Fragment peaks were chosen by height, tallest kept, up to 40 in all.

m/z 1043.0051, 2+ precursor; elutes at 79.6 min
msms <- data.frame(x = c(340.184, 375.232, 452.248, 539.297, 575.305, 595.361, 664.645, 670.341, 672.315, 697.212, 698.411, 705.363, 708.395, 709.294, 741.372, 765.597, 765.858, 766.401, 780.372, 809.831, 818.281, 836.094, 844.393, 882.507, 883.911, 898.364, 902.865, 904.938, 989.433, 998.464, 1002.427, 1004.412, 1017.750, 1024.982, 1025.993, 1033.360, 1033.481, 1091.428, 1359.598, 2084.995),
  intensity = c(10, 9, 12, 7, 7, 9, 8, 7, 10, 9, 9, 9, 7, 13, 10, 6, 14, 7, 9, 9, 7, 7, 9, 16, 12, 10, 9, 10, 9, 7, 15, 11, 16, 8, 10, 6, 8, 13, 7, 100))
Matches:
#1 NGLLASGIGVISFM[Oxidation]QSDM[Oxidation]GR, probability 60%
Fragment matches: y6 at 709.294, y12 at 1359.598, y16 2+ at 844.393, b10 at 882.507, b5-NH3 at 452.248, b8-H2O at 708.395, b9-NH3 at 766.401

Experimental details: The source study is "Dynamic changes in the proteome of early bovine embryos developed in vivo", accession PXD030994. The origin of the sample is Bos taurus. Cleavage enzyme: trypsin. The spectra were recorded on timsTOF Pro.